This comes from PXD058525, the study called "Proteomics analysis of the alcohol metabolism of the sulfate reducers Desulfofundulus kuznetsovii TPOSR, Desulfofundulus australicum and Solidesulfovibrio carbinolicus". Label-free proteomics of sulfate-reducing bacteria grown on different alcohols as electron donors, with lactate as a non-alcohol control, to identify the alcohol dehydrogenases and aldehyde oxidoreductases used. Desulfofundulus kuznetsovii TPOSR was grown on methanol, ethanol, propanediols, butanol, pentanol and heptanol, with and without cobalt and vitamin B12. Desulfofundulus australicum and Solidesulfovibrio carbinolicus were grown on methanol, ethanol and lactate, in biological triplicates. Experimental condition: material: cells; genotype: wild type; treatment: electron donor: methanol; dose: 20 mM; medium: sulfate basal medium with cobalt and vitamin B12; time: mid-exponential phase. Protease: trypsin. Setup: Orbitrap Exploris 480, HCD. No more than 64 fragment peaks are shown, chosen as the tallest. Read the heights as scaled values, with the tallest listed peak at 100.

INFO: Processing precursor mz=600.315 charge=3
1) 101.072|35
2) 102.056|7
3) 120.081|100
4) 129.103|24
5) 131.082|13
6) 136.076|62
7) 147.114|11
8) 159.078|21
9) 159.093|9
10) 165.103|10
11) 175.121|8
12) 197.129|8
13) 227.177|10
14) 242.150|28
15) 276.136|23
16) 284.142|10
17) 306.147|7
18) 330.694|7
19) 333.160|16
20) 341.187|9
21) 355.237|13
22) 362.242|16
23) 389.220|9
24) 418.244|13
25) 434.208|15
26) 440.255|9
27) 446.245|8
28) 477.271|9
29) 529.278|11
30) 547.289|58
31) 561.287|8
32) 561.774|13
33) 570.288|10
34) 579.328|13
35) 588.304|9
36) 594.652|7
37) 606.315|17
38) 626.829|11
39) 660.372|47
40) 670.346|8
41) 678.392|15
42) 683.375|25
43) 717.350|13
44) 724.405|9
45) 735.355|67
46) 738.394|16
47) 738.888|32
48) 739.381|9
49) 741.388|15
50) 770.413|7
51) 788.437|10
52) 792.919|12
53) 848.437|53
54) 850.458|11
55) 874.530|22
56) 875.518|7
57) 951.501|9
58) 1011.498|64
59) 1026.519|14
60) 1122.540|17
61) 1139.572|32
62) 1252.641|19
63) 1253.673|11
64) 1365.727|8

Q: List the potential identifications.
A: TGFQLLQYLEEDSKK, secure

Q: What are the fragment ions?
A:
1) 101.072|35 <immonium Q>
2) 102.056|7 <immonium E>
3) 120.081|100 <immonium F>
4) 129.103|24 <y1-H2O+>
5) 131.082|13 <a2+>
6) 136.076|62 <immonium Y>
7) 147.114|11 <y1+>
8) 159.078|21 <b2+>
9) 159.093|9 <?>
10) 165.103|10 <?>
11) 175.121|8 <?>
12) 197.129|8 <?>
13) 227.177|10 <int LL>
14) 242.150|28 <int QL>
15) 276.136|23 <int FQ>
16) 284.142|10 <?>
17) 306.147|7 <b3+>
18) 330.694|7 <?>
19) 333.160|16 <int GFQ>
20) 341.187|9 <?>
21) 355.237|13 <int QLL>
22) 362.242|16 <y3+>
23) 389.220|9 <int FQL>
24) 418.244|13 <?>
25) 434.208|15 <b4+>
26) 440.255|9 <?>
27) 446.245|8 <int GFQL>
28) 477.271|9 <y4+>
29) 529.278|11 <b5-H2O+>
30) 547.289|58 <b5+>
31) 561.287|8 <y9-H2O++>
32) 561.774|13 <y9-NH3++>
33) 570.288|10 <y9++>
34) 579.328|13 <?>
35) 588.304|9 <y5-H2O+>
36) 594.652|7 <parent-NH3+++>
37) 606.315|17 <y5+>
38) 626.829|11 <y10++>
39) 660.372|47 <b6+>
40) 670.346|8 <?>
41) 678.392|15 <?>
42) 683.375|25 <y11++>
43) 717.350|13 <y6-H2O+>
44) 724.405|9 <?>
45) 735.355|67 <y6+>
46) 738.394|16 <y12-H2O++>
47) 738.888|32 <y12-NH3++>
48) 739.381|9 <?>
49) 741.388|15 <?>
50) 770.413|7 <b7-H2O+>
51) 788.437|10 <b7+>
52) 792.919|12 <?>
53) 848.437|53 <y7+>
54) 850.458|11 <?>
55) 874.530|22 <?>
56) 875.518|7 <?>
57) 951.501|9 <b8+>
58) 1011.498|64 <y8+>
59) 1026.519|14 <?>
60) 1122.540|17 <y9-NH3+>
61) 1139.572|32 <y9+>
62) 1252.641|19 <y10+>
63) 1253.673|11 <?>
64) 1365.727|8 <y11+>

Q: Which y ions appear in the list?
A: y1, y3, y4, y5, y6, y7, y8, y9, y10 and y11.

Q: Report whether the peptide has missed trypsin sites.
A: The chain stayed uncut after K14, which makes 1.

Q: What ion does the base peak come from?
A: Peak at m/z 120.081, assigned immonium F: the immonium ion of phenylalanine.

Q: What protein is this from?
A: Adenylyl-sulfate reductase subunit alpha (aprA, A0A4P6HRV0, Solidesulfovibrio carbinolicus), residues 568 to 582.